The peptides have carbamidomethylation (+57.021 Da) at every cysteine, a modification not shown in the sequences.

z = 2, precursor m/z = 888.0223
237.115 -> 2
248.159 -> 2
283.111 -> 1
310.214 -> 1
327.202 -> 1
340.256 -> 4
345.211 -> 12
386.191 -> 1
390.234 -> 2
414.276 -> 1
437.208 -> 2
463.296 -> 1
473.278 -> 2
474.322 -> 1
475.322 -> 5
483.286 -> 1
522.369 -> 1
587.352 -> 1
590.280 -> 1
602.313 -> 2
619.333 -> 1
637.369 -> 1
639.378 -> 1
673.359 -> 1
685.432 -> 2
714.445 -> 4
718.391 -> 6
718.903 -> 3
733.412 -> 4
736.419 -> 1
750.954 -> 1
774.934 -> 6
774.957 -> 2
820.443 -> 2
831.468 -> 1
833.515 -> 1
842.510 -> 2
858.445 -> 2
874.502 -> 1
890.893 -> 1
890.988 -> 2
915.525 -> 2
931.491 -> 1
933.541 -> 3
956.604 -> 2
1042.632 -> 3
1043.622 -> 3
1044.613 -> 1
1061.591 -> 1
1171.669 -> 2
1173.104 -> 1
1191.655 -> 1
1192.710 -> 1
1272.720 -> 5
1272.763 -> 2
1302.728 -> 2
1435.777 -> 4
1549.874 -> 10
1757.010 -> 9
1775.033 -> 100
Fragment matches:
- y2, 248.159
- y3, 345.211
- y6, 714.445
- y7, 842.510
- y9, 1042.632
- y10, 1171.669
- y11, 1272.720
- y12, 1435.777
- y12^2, 718.391
- y13^2, 774.934
- y14^2, 831.468
- b3, 340.256
- b6, 733.412
- b7, 820.443
- b8, 933.541
- b9, 1061.591
- b11, 1302.728
- y3-H2O, 327.202
- b8-H2O, 915.525
- prec, 1775.033
Best hit: ILIYTESLQIQKPTK
Match confidence: confident
Molecular formula: C82H139N19O24
Theoretical neutral mass: 1774.0240 Da
Mass error: +3.4 ppm
Bond coverage: 12 of 14
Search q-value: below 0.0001
Precursor neutral mass: 1774.030 Da
Order not shown by the fragments: I10-Q11, T14-K15

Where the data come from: Organism: Flavobacterium johnsoniae. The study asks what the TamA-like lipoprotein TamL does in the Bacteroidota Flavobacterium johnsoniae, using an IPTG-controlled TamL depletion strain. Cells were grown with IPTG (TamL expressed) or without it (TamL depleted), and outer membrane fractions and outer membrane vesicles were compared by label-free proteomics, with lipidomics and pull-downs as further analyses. Conditions of this sample: medium: CYE medium. Enzyme used for proteolysis: trypsin. The experiment used timsTOF Pro as its mass spectrometer.